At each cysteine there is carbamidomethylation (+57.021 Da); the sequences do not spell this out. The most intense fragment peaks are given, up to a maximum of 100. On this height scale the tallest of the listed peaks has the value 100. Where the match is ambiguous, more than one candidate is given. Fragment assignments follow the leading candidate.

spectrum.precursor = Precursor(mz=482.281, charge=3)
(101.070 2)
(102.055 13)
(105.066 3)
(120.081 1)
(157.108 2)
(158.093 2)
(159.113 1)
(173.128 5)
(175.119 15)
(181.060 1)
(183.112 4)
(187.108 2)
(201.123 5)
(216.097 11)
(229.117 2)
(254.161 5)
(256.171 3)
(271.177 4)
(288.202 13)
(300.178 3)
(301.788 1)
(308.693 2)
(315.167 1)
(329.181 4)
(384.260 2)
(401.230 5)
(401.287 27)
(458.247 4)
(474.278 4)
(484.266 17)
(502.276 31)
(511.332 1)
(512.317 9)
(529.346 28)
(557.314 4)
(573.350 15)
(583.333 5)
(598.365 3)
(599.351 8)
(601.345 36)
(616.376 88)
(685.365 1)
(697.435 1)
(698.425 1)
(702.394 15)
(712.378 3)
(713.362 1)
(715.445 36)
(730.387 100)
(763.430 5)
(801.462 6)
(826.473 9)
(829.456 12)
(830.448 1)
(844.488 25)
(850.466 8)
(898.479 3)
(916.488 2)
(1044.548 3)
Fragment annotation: 175.119 = y1, 288.202 = y2, 401.287 = y3, 529.346 = y4, 616.376 = y5, 308.693 = y5(2+), 715.445 = y6, 844.488 = y7, 254.161 = b2, 401.230 = b3, 502.276 = b4, 601.345 = b5, 730.387 = b6, 829.456 = b7, 916.488 = b8, 1044.548 = b9, 157.108 = y1-H2O, 158.093 = y1-NH3, 271.177 = y2-NH3, 384.260 = y3-NH3, 511.332 = y4-H2O, 512.317 = y4-NH3, 598.365 = y5-H2O, 599.351 = y5-NH3, 300.178 = y5-NH3(2+), 697.435 = y6-H2O, 698.425 = y6-NH3, 826.473 = y7-H2O, 484.266 = b4-H2O, 583.333 = b5-H2O, 712.378 = b6-H2O, 713.362 = b6-NH3, 898.479 = b8-H2O, 474.278 = a4, 573.350 = a5, 702.394 = a6, 801.462 = a7, 159.113 = internal VS-CO, 173.128 = internal TV-CO, 183.112 = internal TV-H2O, 187.108 = internal VS, 201.123 = internal TV, 216.097 = internal SQ, 229.117 = internal VE, 315.167 = internal VSQ, 329.181 = internal SQI, 101.070 = immonium Q, 102.055 = immonium E, 120.081 = immonium F
Sequence: RPFTVEVSQILR (99%)
Modifications: none; Formula: C65H109N19O18; Theoretical neutral mass: 1443.8198 Da; Share of listed intensity explained: 95%; Protein match: MSP domain-containing protein (SMACR_05523, A0A8S9A087); Residues: 14-25; Protein's organism: Sordaria macrospora; Neutral mass: 1443.821 Da; Order not fixed by the main ion series: R1-P2

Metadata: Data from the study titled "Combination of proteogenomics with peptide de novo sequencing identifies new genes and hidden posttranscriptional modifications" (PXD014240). Sample organism: Sordaria macrospora. Experimental condition: strain: R19027 (wild type); genotype: wild type; genome: PRJNA391581; material: mycelium; time: 7 days; medium: BMM liquid medium; method: trypsin digestion, pH 8. Protease used: trypsin.